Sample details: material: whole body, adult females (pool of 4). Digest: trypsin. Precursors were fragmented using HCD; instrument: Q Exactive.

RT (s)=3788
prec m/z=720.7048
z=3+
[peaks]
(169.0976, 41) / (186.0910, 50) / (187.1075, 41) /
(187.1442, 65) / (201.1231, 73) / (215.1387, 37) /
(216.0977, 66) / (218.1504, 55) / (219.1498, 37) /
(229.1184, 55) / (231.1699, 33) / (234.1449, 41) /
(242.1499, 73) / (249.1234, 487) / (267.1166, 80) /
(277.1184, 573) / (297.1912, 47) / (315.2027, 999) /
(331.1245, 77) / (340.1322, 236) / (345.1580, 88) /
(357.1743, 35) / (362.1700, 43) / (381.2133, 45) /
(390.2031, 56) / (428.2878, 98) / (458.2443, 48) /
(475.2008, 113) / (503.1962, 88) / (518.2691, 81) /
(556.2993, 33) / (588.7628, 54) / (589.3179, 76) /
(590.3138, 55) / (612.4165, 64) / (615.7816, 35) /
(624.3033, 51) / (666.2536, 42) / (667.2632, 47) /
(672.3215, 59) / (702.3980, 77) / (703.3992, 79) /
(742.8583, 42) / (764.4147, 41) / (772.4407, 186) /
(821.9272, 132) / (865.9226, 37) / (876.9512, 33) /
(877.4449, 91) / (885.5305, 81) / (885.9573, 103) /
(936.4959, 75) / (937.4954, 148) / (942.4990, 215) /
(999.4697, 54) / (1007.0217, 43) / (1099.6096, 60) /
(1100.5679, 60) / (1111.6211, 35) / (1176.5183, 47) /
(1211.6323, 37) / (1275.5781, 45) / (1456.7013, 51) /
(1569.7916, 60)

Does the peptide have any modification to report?
Yes: carbamidomethylation on C13.

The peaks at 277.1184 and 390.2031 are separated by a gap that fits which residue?
Peak-to-peak difference 113.0847; matches leucine or isoleucine (L/I), residue mass 113.0841.

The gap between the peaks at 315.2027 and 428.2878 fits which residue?
The gap comes to 113.0851. The residue that fits is leucine or isoleucine (L/I), residue mass 113.0841.

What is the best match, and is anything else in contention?
FELQDDQGKDVIC[+57.0215]ALIPAK (prob. 99%)

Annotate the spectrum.
169.0976 is int. PA; 201.1231 is y2-NH3; 218.1504 is y2; 242.1499 is int. LQ; 249.1234 is a2; 277.1184 is b2; 297.1912 is y3-H2O; 315.2027 is y3; 345.1580 is int. IC[+57.0215]A; 357.1743 is int. LQD; 390.2031 is b3; 428.2878 is y4; 458.2443 is int. IC[+57.0215]AL; 588.7628 is b10 2+; 764.4147 is y14 2+; 772.4407 is y7; 821.9272 is y15 2+; 876.9512 is y16-H2O 2+; 877.4449 is y16-NH3 2+; 885.5305 is y8; 885.9573 is y16 2+; 942.4990 is y17 2+; 1007.0217 is y18 2+; 1099.6096 is y10; 1176.5183 is b10; 1275.5781 is b11

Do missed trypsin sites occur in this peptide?
1 found, after K9.